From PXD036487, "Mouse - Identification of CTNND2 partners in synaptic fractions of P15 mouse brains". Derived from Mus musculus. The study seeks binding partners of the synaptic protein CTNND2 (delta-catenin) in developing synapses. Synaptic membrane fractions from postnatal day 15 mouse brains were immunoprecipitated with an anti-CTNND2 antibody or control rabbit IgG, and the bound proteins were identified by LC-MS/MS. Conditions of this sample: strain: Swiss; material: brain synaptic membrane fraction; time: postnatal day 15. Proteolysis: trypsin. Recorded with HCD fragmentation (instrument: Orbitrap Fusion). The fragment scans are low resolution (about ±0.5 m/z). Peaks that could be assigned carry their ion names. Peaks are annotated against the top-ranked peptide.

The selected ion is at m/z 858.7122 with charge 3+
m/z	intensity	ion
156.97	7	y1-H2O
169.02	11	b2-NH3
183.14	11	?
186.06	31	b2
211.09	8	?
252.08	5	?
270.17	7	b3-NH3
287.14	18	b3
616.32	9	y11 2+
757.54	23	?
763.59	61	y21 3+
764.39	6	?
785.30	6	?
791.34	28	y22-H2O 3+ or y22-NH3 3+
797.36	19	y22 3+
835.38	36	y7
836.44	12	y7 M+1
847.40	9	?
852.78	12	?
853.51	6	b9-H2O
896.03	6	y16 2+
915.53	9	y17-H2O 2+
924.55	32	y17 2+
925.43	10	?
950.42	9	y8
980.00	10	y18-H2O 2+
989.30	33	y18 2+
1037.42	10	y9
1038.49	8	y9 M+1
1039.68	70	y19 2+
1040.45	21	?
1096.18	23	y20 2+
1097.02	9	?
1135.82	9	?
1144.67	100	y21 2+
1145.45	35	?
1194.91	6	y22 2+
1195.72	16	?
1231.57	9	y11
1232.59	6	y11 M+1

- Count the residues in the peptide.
  Number of residues: 24.

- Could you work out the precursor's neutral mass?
  2573.115 Da, found by subtracting 1.00728 from the m/z and multiplying the difference by 3.

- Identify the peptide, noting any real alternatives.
  GQTPLTEGSEDLDGHSDPEESFAR (confident)

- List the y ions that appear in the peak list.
  y7, y8, y9, y11, y16, y17, y18, y19, y20, y21 and y22.